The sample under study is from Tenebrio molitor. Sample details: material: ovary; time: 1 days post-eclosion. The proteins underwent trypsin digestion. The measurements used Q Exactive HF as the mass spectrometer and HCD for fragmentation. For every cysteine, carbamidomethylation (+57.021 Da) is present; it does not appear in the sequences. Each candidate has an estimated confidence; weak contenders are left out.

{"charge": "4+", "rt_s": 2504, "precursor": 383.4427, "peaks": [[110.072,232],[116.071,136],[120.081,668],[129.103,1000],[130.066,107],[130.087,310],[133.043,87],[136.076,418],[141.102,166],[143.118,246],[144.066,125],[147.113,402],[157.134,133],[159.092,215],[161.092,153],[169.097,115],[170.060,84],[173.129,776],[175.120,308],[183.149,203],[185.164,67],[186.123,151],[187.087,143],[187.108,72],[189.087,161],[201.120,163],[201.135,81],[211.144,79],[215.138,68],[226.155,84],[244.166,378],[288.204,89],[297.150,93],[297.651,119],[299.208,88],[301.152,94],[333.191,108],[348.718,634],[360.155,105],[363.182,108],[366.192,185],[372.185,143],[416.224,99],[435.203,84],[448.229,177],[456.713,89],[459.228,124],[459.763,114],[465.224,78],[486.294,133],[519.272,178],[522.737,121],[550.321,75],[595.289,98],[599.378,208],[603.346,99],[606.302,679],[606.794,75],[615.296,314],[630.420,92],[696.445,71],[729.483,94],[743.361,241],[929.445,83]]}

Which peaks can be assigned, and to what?
y1 +R at 175.120 | y2 +L at 288.204 | y3 +C at 448.229 | y4 +A at 519.272 | y5 +S at 606.302 | y6 +H at 743.361 | y6^2 at 372.185 | y7 +W at 929.445 | y7^2 at 465.224 | y8^2 +D at 522.737 | y10^2 +GK at 615.296 | b2 +TS at 189.087 | y6-H2O^2 at 363.182 | y7-NH3^2 at 456.713 | a2 at 161.092 | int LGK at 299.208 | int GKD at 301.152 | Imm-H at 110.072 | Imm-C(cam) at 133.043 | Imm-W at 159.092

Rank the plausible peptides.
{"TSLGKDWHSACLR": "firm"}

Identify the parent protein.
Cilia- and flagella-associated protein 52 (GEV33_015055, A0A8J6H416), residues 799 to 811; it is shared, with other genes numbering 1.

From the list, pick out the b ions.
b2.